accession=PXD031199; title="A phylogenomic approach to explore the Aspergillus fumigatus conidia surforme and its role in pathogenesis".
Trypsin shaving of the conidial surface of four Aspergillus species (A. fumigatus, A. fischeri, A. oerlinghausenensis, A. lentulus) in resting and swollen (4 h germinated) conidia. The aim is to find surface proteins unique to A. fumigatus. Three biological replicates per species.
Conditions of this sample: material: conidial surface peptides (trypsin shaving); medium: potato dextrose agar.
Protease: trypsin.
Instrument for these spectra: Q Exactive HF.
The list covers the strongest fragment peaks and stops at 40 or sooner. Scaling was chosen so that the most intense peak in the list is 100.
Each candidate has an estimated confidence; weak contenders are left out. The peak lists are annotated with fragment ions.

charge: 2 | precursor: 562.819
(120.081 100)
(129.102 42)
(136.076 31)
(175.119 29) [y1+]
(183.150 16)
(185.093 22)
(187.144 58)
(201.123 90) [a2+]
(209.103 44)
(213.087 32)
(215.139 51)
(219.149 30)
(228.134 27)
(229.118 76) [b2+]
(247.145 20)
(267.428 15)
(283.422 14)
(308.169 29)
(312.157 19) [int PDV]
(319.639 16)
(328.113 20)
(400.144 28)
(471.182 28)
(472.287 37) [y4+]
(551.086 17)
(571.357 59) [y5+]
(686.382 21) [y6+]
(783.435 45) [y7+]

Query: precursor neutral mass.
1123.623 Da, where the mass equals 2 times (m/z − 1.00728).

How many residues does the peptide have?
The peptide is 10 residues long.

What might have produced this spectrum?
VELPDVPTVR
Confidence: almost certain

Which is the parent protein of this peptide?
GST N-terminal domain-containing protein (ALT_2632, A0AAN6BQ00, Aspergillus lentulus), residues 46 to 55 (other genes whose proteins hold it: 1).

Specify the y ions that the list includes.
y1, y4, y5, y6 and y7.